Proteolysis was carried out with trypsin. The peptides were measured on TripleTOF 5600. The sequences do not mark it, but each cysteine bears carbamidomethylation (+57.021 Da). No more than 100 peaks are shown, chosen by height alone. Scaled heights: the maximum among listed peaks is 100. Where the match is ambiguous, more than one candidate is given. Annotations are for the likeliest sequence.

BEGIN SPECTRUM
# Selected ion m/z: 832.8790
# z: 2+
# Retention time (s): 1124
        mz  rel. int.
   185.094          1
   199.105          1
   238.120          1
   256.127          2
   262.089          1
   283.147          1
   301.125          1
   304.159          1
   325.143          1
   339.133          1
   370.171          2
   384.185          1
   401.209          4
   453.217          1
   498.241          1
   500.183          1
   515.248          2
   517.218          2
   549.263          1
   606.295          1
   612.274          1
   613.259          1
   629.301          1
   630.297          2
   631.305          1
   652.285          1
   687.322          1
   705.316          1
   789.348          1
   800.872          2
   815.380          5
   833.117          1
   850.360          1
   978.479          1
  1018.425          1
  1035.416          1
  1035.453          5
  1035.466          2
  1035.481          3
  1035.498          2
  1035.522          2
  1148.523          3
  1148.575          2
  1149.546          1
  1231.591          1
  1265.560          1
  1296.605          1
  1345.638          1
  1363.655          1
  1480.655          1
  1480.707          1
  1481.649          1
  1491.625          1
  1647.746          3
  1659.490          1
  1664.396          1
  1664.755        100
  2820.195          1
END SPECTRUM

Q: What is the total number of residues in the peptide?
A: 14 residues.

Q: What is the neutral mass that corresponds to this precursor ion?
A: It is 1663.743 Da, since (m/z − 1.00728) × 2 gives that value.

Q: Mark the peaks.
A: 304.16 -> y2 +ER, 401.21 -> y3 +P, 515.25 -> y4 +N, 629.30 -> y5 +N, 815.38 -> y6 +W, 978.48 -> y7 +Y, 1035.47 -> y8 +G, 1148.52 -> y9 +L, 705.32 -> y11²⁺ +NM(+15.99), 1480.66 -> y12 +A, 789.35 -> y13²⁺ +P, 185.09 -> b2 +SP, 256.13 -> b3 +A, 370.17 -> b4 +N, 517.22 -> b5 +M(+15.99), 630.30 -> b6 +L, 687.32 -> b7 +G, 850.36 -> b8 +Y, 384.19 -> y3-NH3, 498.24 -> y4-NH3, 1231.59 -> y10-CH4SO, 1345.64 -> y11-CH4SO, 238.12 -> b3-H2O, 500.18 -> b5-NH3, 612.27 -> b6-H2O, 613.26 -> b6-NH3, 1018.43 -> b9-H2O, 800.87 -> p-CH4SO²⁺, 1664.76 -> p, 631.31 -> b6 M+1, 1481.65 -> y12 M+1

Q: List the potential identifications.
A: SPANM(+15.99)LGYWNNPER
How sure: high

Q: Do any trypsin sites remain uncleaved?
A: Zero missed sites.

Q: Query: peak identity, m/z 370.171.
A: The signal at m/z 370.171 corresponds to b4, namely the first 4 residues (SPAN), charge 1+.

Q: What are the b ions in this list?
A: b2, b3, b4, b5, b6, b7 and b8.